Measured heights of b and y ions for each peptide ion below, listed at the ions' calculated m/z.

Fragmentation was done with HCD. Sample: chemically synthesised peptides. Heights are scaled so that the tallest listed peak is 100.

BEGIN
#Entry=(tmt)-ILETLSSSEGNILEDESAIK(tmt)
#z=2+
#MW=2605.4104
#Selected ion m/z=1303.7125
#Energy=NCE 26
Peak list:
343.254(31) "b_1";
376.276(100) "y_1";
456.338(21) "b_2";
489.360(31) "y_2";
560.397(16) "y_3";
585.381(37) "b_3";
647.429(23) "y_4";
686.429(24) "b_4";
776.472(51) "y_5";
799.513(43) "b_5";
886.545(29) "b_6";
891.498(25) "y_6";
973.577(14) "b_7";
1020.541(20) "y_7";
1060.609(7) "b_8";
1133.625(21) "y_8";
1189.651(21) "b_9";
1246.709(13) "y_9";
1360.716(10) "b_11";
1417.774(11) "y_11";
1546.816(4) "y_12";
1586.884(6) "b_13"
END

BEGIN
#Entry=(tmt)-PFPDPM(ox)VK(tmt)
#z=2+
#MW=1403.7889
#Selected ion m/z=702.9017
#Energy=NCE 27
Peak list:
376.276(13) "y_1";
466.260(1) "y_6(2+)";
474.291(34) "b_2";
475.344(2) "y_2";
686.371(100) "b_4";
719.432(69) "y_4";
931.512(9) "y_6";
1029.528(1) "b_7"
END

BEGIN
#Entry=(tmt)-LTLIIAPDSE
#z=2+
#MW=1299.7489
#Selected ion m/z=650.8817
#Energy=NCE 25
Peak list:
148.060(3) "y_1";
235.092(11) "y_2";
350.119(2) "y_3";
444.302(1) "b_2";
447.172(100) "y_4";
518.209(26) "y_5";
557.386(5) "b_3";
631.293(2) "y_6";
670.470(19) "b_4";
783.554(33) "b_5";
854.591(75) "b_6";
1066.671(3) "b_8"
END

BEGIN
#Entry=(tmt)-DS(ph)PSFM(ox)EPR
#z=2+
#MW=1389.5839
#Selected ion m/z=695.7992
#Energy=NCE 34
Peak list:
175.119(11) "y_1";
272.172(100) "y_2";
345.197(31) "b_1";
401.214(3) "y_3";
512.195(20) "b_2";
548.250(2) "y_4";
695.318(11) "y_5";
696.280(22) "b_4";
879.403(22) "y_7";
990.384(1) "b_6";
1119.427(3) "b_7"
END